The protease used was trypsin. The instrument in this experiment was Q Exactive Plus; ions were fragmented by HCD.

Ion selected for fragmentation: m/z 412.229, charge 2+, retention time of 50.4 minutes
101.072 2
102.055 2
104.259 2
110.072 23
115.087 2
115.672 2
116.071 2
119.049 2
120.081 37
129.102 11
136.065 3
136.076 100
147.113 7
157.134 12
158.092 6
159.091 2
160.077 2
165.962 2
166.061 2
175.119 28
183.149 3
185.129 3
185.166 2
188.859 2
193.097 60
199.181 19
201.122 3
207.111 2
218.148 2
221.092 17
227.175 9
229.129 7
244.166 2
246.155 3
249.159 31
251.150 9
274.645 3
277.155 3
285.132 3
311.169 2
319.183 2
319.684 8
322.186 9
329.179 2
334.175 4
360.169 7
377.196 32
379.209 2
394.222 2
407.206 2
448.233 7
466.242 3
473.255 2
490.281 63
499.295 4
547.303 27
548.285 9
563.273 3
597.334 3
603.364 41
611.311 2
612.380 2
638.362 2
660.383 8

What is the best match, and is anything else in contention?
GYILMAR (secure)

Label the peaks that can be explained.
  136.076 imm(Y)
  158.092 y1-NH3
  175.119 y1
  193.097 a2
  199.181 int(IL-CO)
  221.092 b2
  227.175 int(IL)
  229.129 y2-NH3
  246.155 y2
  249.159 int(YI-CO)
  277.155 int(YI)
  334.175 b3
  360.169 y3-NH3
  377.196 y3
  473.255 y4-NH3
  490.281 y4
  603.364 y5

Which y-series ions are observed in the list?
y1, y2, y3, y4 and y5.

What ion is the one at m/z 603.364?
m/z 603.364 is assigned as y5, that is, the last 5 residues (ILMAR), charge 1+.

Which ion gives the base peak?
That peak, m/z 136.076, is imm(Y): the immonium ion of tyrosine.